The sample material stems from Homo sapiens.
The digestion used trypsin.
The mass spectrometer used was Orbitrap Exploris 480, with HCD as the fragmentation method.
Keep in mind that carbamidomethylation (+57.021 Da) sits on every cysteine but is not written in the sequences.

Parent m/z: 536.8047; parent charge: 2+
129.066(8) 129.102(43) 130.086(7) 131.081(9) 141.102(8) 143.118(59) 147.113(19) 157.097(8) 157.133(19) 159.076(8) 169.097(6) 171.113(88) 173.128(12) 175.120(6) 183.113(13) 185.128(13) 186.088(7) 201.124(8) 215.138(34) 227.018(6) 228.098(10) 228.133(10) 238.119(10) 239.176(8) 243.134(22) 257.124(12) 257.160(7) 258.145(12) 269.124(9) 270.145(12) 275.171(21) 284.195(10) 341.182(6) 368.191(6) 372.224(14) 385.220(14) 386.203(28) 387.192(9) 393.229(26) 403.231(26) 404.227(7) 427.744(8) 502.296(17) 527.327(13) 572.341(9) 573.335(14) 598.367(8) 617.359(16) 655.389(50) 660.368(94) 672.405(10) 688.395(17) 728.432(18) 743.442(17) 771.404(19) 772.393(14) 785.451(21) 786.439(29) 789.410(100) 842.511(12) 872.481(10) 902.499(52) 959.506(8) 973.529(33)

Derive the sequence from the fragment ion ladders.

A precursor at m/z 536.8047 with charge 2+ means a neutral mass of 1071.595 Da.

The y ions, taken from the C-terminus, build up from water plus a proton (19.018):
y1 147.113: +128.095 = K
y2 275.171: +128.058 = Q
y3 403.231: +128.060 = Q
y4 502.296: +99.065 = V
y5 573.335: +71.039 = A
y6 660.368: +87.033 = S
y7 789.410: +129.042 = E
y8 902.499: +113.089 = L/I
y9 973.529: +71.030 = A
Last y ion to whole peptide (MH+): 99.07 = V

b ions, from the N-terminus, starting at a proton (1.007):
b2 171.113: +170.106 = a gap, perhaps A + V, or G + L/I
b3 284.195: +113.082 = L/I

VAIESAVQQK, calculated mass 1071.592 Da, is the peptide that was matched. Caveat: nothing in these steps tells L from I.

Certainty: firm, 99%
Matched peaks:
129.102: y1-H2O
130.086: y1-NH3
131.081: SA-CO internal
143.118: a2
147.113: y1
157.133: AI-CO internal
159.076: SA internal
171.113: b2
185.128: AI internal
215.138: IE-CO internal
228.133: VQ internal
243.134: IE internal
257.124: QQ internal
257.160: y2-H2O
258.145: y2-NH3
275.171: y2
284.195: b3
385.220: y3-H2O
386.203: y3-NH3
403.231: y3
502.296: y4
573.335: y5
660.368: y6
771.404: y7-H2O
789.410: y7
902.499: y8
973.529: y9